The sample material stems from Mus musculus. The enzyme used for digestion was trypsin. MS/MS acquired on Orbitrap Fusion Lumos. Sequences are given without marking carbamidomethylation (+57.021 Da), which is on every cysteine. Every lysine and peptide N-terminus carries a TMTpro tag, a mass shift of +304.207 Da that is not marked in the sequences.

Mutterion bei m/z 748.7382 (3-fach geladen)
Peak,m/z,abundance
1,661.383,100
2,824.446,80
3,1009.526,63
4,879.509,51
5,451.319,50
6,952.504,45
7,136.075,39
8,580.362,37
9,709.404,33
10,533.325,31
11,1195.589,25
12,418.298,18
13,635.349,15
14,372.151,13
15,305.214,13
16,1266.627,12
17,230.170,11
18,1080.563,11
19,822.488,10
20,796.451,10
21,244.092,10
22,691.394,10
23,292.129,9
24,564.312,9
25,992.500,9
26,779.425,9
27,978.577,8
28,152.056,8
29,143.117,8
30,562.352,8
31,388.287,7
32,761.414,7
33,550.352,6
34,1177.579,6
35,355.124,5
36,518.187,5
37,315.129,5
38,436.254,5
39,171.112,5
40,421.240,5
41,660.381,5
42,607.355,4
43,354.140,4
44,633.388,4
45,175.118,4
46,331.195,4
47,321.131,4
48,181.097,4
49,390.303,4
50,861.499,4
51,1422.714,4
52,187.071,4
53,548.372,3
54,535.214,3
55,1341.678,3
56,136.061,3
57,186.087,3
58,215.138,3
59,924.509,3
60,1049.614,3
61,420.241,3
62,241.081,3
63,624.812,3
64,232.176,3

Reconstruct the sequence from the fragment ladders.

The neutral mass of the precursor (m/z 748.7382, 3+) is 2243.193 Da.

The y series is read from the C-terminus and starts from water plus a proton (19.018):
y1 451.319: +432.301 = K(+304.21)
y2 580.362: +129.043 = E
y3 709.404: +129.042 = E
y4 822.488: +113.084 = L/I
y5 879.509: +57.021 = G
y6 978.577: +99.068 = V
y7 1049.614: +71.037 = A
Beyond the last y ion, up to the whole peptide (MH+): 1194.59 = a gap, left open

b series, N-terminal end first, starting from the mass of a proton (1.007):
b1 418.298: +417.291 = L/I with the terminal +304.21
b2 533.325: +115.027 = D
b3 661.383: +128.058 = Q
b4 824.446: +163.063 = Y
b5 952.504: +128.058 = Q
b6 1009.526: +57.022 = G
b7 1080.563: +71.037 = A
b8 1195.589: +115.026 = D
b9 1266.627: +71.038 = A
b 1422.714: +156.087 = tentatively R, or G + V, order unknown

The spectrum matches IDQYQGADAVGLEEK, whose calculated mass is 2243.193 Da. The ladders do not distinguish L from I.

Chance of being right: 99%
Marked peaks:
| m/z | ion |
|---|---|
| 451.319 | y1+ |
| 580.362 | y2+ |
| 709.404 | y3+ |
| 822.488 | y4+ |
| 879.509 | y5+ |
| 978.577 | y6+ |
| 1049.614 | y7+ |
| 418.298 | b1+ |
| 533.325 | b2+ |
| 661.383 | b3+ |
| 824.446 | b4+ |
| 952.504 | b5+ |
| 1009.526 | b6+ |
| 1080.563 | b7+ |
| 1195.589 | b8+ |
| 1266.627 | b9+ |
| 1422.714 | b11+ |
| 562.352 | y2-H2O+ |
| 691.394 | y3-H2O+ |
| 861.499 | y5-H2O+ |
| 992.500 | b6-NH3+ |
| 1177.579 | b8-H2O+ |
| 390.303 | a1+ |
| 633.388 | a3+ |
| 796.451 | a4+ |
| 924.509 | a5+ |
| 143.117 | internal-AV-CO |
| 171.112 | internal-AV |
| 186.087 | internal-QG |
| 187.071 | internal-AD |
| 244.092 | internal-DQ |
| 292.129 | internal-QY |
| 315.129 | internal-GADA |
| 372.151 | internal-QGAD |
| 535.214 | internal-DQYQ |
| 136.075 | immonium Y |
| 305.214 | tag ion |